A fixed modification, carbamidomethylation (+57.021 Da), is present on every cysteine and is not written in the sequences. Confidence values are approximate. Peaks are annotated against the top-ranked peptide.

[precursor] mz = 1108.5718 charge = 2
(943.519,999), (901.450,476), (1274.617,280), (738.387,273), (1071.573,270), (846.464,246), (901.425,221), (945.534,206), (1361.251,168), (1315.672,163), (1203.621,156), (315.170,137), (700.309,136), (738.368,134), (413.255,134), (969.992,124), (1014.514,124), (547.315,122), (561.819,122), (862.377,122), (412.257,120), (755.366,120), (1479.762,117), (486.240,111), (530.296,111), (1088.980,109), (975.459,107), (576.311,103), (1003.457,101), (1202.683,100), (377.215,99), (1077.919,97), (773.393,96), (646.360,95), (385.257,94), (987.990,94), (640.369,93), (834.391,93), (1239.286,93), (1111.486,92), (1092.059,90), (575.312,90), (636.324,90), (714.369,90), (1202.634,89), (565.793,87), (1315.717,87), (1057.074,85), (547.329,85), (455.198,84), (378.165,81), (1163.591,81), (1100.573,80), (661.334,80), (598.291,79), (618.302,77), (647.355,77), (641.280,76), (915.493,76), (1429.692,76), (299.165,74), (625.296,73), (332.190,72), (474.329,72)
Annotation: 315.17 [y3-NH3] | 332.19 [y3] | 412.26 [b5] | 575.31 [b6] | 646.36 [y6] | 738.39 [b7] | 846.46 [y8] | 901.45 [b8] | 943.52 [y9] | 987.99 [y17++] | 1014.51 [b9] | 1071.57 [y10] | 1202.63 [y11] | 1315.72 [y12]
What it could be:
* GLAGIYYYLMQPSLQVSQGK 99%
Modified residues: none | Molecular formula: C102H158N24O29S | Calculated monoisotopic mass: 2215.1347 Da | Matched intensity: 37% | Bonds covered: 11 of 19 | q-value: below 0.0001 | Protein: Glutathione S-transferase LANCL1 (LANCL1, O43813) | Organism: Homo sapiens | Precursor neutral mass: 2215.129 Da | Cleavage: one end was not made by the enzyme | Order not fixed by the main ion series: G1-A3, G4-I5, S13-L14, Q15-S17, Q18-K20

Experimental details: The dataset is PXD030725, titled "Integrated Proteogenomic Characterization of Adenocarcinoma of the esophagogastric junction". The biological material was derived from Homo sapiens. Sample conditions: material: esophagogastric junction tissue. Proteolytic enzyme: trypsin. Source instrument: autoflex.